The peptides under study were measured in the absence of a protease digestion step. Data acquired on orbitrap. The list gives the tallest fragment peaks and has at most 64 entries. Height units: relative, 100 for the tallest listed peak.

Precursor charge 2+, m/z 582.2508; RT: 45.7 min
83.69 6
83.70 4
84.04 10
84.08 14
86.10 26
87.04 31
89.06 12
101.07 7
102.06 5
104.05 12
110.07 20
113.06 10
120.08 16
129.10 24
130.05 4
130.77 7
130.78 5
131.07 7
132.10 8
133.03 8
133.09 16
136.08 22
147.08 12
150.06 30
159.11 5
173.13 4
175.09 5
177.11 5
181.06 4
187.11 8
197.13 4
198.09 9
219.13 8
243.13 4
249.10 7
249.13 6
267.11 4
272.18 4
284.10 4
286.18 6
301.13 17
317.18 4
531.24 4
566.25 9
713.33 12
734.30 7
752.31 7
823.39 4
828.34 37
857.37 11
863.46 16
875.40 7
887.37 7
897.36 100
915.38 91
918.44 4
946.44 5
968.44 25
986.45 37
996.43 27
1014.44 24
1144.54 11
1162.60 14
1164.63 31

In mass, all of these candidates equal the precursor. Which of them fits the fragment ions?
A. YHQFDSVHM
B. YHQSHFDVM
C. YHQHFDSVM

C

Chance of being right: 99%
Explained peaks: 150.06: y1; 249.13: y2; 301.13: b2; 566.25: b4; 828.34: b6; 915.38: b7; 1014.44: b8; 897.36: b7-H2O; 996.43: b8-H2O; 887.37: a7; 986.45: a8; 159.11: SV-CO internal; 187.11: SV internal; 84.04: Imm-Q-NH3; 101.07: Imm-Q; 104.05: Imm-M; 110.07: Imm-H; 120.08: Imm-F; 136.08: Imm-Y